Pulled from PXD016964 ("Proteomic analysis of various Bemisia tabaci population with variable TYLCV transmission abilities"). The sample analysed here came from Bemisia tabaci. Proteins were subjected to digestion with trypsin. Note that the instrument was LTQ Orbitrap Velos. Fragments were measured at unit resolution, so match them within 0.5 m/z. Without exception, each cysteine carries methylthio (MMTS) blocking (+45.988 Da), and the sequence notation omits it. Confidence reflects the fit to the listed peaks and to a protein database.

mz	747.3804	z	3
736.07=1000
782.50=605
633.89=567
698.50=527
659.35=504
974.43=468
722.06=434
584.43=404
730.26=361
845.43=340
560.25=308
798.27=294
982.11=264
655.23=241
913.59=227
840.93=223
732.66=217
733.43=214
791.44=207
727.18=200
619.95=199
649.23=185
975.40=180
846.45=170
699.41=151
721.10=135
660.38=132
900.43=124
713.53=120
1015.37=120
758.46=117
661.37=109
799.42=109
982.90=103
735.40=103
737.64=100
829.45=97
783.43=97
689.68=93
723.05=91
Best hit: NYHFVHPSANVESVVNGTIR - high, 99%
Mods: none | Formula: C99H150N30O30 | Monoisotopic mass: 2239.1134 Da | Explained intensity: 54% | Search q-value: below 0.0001 | From protein: Multifunctional fusion protein (BEMITA_LOCUS764, A0A7S5HGP2) | Residues: 324-343 | Order taken from the database: N1-Y2, F4-H6, P7-N10, N16-R20
Assigned peaks:
560.25,y(5)
659.35,y(6)
758.46,y(7)
845.43,y(8)
974.43,y(9)
722.06,y(14)²⁺
913.59,y(17)²⁺
982.11,y(18)²⁺
798.27,b(6)
584.43,b(10)²⁺
633.89,b(11)²⁺
698.50,b(12)²⁺
791.44,b(14)²⁺
840.93,b(15)²⁺
660.38,y(6) M+1
799.42,b(6) M+1
846.45,y(8) M+1
975.40,y(9) M+1